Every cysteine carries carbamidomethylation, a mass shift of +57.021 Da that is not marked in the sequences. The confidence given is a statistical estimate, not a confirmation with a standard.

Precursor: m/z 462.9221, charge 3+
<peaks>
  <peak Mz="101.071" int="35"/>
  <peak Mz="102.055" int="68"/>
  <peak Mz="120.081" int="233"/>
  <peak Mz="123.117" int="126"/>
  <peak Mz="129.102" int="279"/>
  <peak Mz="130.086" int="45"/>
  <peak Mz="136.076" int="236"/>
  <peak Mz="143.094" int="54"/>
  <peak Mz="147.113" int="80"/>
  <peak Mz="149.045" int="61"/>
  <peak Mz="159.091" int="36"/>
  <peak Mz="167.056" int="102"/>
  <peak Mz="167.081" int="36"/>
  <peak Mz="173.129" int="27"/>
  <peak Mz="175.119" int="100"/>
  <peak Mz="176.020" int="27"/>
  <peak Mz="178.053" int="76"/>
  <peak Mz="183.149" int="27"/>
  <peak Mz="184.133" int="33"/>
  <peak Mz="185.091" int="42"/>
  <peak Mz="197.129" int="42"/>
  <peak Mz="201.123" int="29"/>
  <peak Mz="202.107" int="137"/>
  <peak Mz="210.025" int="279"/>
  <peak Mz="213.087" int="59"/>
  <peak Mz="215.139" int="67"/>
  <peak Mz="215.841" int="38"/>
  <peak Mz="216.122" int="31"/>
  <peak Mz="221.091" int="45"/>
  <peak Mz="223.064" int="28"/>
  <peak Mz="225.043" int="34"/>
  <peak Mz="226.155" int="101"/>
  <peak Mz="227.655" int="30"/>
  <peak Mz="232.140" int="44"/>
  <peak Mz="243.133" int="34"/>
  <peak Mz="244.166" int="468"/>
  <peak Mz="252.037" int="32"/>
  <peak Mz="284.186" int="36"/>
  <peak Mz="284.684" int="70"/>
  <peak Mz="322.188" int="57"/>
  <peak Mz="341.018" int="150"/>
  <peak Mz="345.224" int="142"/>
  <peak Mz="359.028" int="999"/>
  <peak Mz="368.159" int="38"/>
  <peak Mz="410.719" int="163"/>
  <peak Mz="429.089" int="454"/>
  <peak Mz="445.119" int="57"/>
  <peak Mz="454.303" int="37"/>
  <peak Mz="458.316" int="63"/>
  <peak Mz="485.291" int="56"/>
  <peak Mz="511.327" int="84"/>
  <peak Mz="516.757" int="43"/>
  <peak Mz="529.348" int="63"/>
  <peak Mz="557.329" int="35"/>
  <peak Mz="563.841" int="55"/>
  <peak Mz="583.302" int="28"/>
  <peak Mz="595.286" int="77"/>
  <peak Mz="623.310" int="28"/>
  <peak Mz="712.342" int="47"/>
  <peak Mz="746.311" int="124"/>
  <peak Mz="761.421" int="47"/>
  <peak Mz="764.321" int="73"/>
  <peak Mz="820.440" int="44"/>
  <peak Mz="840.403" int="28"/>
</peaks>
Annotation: 175.119 (y1 +R), 232.140 (y2 +G), 345.224 (y3 +L), 458.316 (y4 +I), 529.348 (y5 +A), 563.841 (y10++), 583.302 (b5-H2O), 712.342 (b6-H2O), 840.403 (b7-H2O), 102.055 (a1), 101.071 (imm. Q)
Proposed sequence: EMIRAEQAILGR
Posterior probability: 0.90
Lower-ranked matches: -
PTMs: none
Formula: C58H103N19O18S
Theoretical neutral mass: 1385.7449 Da
Precursor error: -0.3 ppm
Share of listed intensity explained: 11%
Backbone bonds with an ion: 6 of 11
Protein: Peptide-methionine (S)-S-oxide reductase (Esi_0004_0262, D8LMK2)
Location: 98-109
Organism: Ectocarpus siliculosus
Residues whose order the peaks leave open: E1-M2, I3-Q7

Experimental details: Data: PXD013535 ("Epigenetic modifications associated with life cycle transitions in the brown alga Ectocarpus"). Sample organism: Ectocarpus siliculosus. Digestion: trypsin. The measurements used Q Exactive HF-X as the mass spectrometer and HCD for fragmentation.